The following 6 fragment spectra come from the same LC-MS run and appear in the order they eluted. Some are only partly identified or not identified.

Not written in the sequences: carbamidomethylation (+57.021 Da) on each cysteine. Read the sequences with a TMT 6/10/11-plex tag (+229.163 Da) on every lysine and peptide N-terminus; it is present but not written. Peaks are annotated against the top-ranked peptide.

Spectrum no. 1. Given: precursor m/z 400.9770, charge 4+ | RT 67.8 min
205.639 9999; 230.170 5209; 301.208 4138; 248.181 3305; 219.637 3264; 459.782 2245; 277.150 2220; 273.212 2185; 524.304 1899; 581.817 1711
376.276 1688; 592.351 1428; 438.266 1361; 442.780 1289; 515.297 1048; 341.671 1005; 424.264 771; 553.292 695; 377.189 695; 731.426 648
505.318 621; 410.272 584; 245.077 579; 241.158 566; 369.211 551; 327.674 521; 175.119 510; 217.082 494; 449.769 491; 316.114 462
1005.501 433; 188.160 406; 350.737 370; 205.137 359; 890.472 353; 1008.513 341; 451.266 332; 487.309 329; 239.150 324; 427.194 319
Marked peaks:
376.276,y1 +K
505.318,y2 +E
592.351,y3 +S
424.264,y5 2+ +VR
459.782,y6 2+ +A
524.304,y7 2+ +E
581.817,y8 2+ +D
301.208,b1 +A
438.266,b2 +H
219.637,b2 2+
553.292,b3 +D
277.150,b3 2+
341.671,b4 2+ +E
377.189,b5 2+ +A
487.309,y2-H2O
731.426,y4-NH3
451.266,y6-NH3 2+
515.297,y7-H2O 2+
273.212,a1
410.272,a2
217.082,internal-SE
245.077,internal-DE
316.114,internal-DEA
230.170,cleaved tag
Best candidate: AHDEAVRSEK isolated at M+1
Assignment confidence: 99%
Mods: only the fixed ones; Chemical formula: C62[13C]8H116N18[15N]2O22; Theoretical neutral mass: 1598.8782 Da; Share of listed intensity explained: 64%; Cleavages seen: 8 of 9; Neutral mass: 1599.879 Da (M+1 peak); Order not fixed by the main ion series: V6-R7

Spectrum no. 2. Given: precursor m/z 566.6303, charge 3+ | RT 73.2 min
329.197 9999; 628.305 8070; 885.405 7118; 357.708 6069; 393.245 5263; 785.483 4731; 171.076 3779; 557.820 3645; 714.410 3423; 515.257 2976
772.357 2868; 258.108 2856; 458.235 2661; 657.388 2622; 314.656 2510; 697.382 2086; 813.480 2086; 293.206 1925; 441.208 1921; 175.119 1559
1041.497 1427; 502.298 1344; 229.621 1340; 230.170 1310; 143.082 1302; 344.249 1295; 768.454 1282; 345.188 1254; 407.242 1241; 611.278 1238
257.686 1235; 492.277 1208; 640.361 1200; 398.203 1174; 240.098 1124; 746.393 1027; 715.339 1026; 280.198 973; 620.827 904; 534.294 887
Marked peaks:
175.119,y1 +R
345.188,y3 +P[+15.9949]G
458.235,y4 +P[+15.9949]
229.621,y4 2+
515.257,y5 +G
628.305,y6 +P[+15.9949]
314.656,y6 2+
715.339,y7 +S
772.357,y8 +G
885.405,y9 +P[+15.9949]
1041.497,y11 +GV
657.388,b4
329.197,b4 2+
714.410,b5 +G
357.708,b5 2+
813.480,b6 +V
407.242,b6 2+
492.277,b8 2+ +P[+15.9949]G
620.827,b11 2+ +SP[+15.9949]G
441.208,y4-NH3
611.278,y6-NH3
640.361,b4-NH3
697.382,b5-NH3
785.483,a6
143.082,internal-P[+15.9949]G-CO
171.076,internal-P[+15.9949]G
240.098,internal-P[+15.9949]GS-H2O
258.108,internal-P[+15.9949]GS
230.170,cleaved tag
Best candidate: RGVDGVP[+15.9949]GSP[+15.9949]GP[+15.9949]P[+15.9949]GR
Assignment confidence: 75%
Neutral mass: 1696.869 Da

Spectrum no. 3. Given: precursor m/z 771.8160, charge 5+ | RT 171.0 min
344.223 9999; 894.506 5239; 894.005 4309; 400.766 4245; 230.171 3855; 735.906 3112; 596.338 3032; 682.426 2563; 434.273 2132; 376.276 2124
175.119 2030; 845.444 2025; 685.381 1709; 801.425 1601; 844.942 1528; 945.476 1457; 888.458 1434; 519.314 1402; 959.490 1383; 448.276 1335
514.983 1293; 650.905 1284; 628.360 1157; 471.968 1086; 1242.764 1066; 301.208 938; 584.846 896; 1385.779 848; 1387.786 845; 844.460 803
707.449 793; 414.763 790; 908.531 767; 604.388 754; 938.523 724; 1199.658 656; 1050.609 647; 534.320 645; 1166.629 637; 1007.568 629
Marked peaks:
175.119,y1 +R
682.426,y6
534.320,y10 2+
584.846,y11 2+ +T
628.360,y12 2+ +S
685.381,y13 2+ +N
735.906,y14 2+ +T
801.425,y15 2+ +M
844.942,y16 2+ +S
888.458,y17 2+ +S
945.476,y18 2+ +N
301.208,b1 +A
448.276,b2 +F
519.314,b3 +A
908.531,y8-NH3
1050.609,y10-NH3
230.171,cleaved tag
845.444,y16 2+ isotope
Best candidate: AFAM[+15.9949]IIDKLEEDINSSMTNSTAASRPPVTLR isolated at M+2
Assignment confidence: 90%
Mods: oxidation on M4; Chemical formula: C160[13C]8H280N42[15N]2O54S2; Theoretical neutral mass: 3852.0167 Da; Share of listed intensity explained: 39%; Cleavages seen: 14 of 30; Neutral mass: 3854.044 Da (M+2 peak); Order not fixed by the main ion series: M4-I13, A22-R25, P26-L30

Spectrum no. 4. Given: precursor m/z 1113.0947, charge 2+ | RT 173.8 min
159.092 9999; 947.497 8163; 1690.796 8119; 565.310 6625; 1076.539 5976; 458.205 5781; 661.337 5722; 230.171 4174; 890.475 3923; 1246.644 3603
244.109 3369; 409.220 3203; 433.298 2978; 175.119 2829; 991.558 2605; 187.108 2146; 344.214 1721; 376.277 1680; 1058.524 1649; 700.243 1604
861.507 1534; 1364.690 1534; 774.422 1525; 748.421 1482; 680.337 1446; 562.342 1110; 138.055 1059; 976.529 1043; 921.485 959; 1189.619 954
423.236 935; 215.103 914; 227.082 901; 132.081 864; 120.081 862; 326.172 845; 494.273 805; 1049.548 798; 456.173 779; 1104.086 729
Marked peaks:
376.277,y1 +K
433.298,y2 +G
562.342,y3 +E
748.421,y4 +W
861.507,y5 +L
976.529,y6 +D
344.214,b1 +N
661.337,b4 +TTD
774.422,b5 +I
921.485,b6 +F
1049.548,b7 +Q
1364.690,b10 +TVD
1104.086,p-H2O 2+
120.081,imm. F
159.092,imm. W
230.171,cleaved tag
Best candidate: NTTDIFQTVDLWEGK
Assignment confidence: 99%
Mods: only the fixed ones; Chemical formula: C95[13C]8H159N21[15N]2O31; Theoretical neutral mass: 2224.1781 Da; Share of listed intensity explained: 35%; Cleavages seen: 11 of 14; Neutral mass: 2224.175 Da; Termini: one end was not made by the enzyme; Order not fixed by the main ion series: T2-D4, T8-V9

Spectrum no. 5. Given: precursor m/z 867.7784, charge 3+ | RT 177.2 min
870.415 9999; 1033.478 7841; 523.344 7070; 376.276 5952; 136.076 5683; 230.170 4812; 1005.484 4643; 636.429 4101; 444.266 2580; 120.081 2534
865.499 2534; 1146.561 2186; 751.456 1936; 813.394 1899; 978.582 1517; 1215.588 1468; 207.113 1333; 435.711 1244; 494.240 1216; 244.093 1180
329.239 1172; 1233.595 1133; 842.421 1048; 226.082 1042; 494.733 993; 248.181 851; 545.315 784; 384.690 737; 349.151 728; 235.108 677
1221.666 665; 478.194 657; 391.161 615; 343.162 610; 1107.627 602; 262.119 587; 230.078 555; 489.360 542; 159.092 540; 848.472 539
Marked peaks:
376.276,y1 +K
523.344,y2 +F
636.429,y3 +L
751.456,y4 +D
865.499,y5 +N
978.582,y6 +L
1107.627,y7 +E
1221.666,y8 +N
329.239,b1 +V
444.266,b2 +D
545.315,b3 +T
813.394,b6 +D[-18.0106]GN
870.415,b7 +G
1033.478,b8 +Y
1146.561,b9 +I
1233.595,b10 +S
848.472,y5-NH3
1215.588,b10-H2O
842.421,a7
1005.484,a8
207.113,internal-SF-CO
226.082,internal-NE-H2O
230.078,internal-ND
235.108,internal-SF
244.093,internal-NE
262.119,internal-FN
343.162,internal-LND
349.151,internal-SFN
391.161,internal-FNE
478.194,internal-SFNE
120.081,imm. F
136.076,imm. Y
230.170,cleaved tag
Best candidate: VDTD[-18.0106]GNGYISFNELNDLFK
Assignment confidence: 85%
Mods: dehydration on D4; Chemical formula: C112[13C]8H179N25[15N]2O37; Theoretical neutral mass: 2600.3164 Da; Share of listed intensity explained: 93%; Cleavages seen: 16 of 18; Neutral mass: 2600.313 Da; Order not fixed by the main ion series: D4-N6

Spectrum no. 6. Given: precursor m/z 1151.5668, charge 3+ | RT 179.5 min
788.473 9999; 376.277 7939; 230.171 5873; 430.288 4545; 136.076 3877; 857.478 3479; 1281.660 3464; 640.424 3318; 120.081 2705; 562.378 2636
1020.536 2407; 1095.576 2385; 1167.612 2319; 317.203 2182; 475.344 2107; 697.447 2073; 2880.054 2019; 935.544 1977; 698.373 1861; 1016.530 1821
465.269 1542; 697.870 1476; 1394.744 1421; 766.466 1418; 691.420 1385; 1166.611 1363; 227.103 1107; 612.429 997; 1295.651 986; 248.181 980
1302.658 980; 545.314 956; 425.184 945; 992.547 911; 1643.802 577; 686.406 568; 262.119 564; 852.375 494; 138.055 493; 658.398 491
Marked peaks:
376.277,y1 +K
475.344,y2 +V
562.378,y3 +S
691.420,y4 +E
788.473,y5 +P
935.544,y6 +F
1095.576,y7 +C
1166.611,y8 +A
1295.651,y9 +E
317.203,b1 +S
430.288,b2 +L
640.424,b4 +PI
697.447,b5 +G
857.478,b6 +C
1020.536,b7 +Y
1167.612,b8 +F
1281.660,b9 +N
1394.744,b10 +I
612.429,a4
992.547,a7
227.103,internal-PE
262.119,internal-FN
425.184,internal-YFN
120.081,imm. F
136.076,imm. Y
230.171,cleaved tag
Best candidate: SLPIGCYFNIYGFGSSYEACFPESVK isolated at M+2
Assignment confidence: 99%
Mods: only the fixed ones; Chemical formula: C154[13C]8H234N32[15N]2O45S2; Theoretical neutral mass: 3449.6718 Da; Share of listed intensity explained: 82%; Cleavages seen: 18 of 25; Neutral mass: 3451.679 Da (M+2 peak); Order not fixed by the main ion series: P3-I4, Y11-Y17

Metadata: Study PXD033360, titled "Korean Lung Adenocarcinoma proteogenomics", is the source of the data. Taxon: Homo sapiens. Sample conditions: material: lung tissue; clinical group: never-smoker lung adenocarcinoma without EGFR or ALK alteration; extract: tryptic peptides, high-pH reversed-phase fraction, global proteome; fraction: 20. enzyme=trypsin. Instrument: Q Exactive; fragmentation: HCD.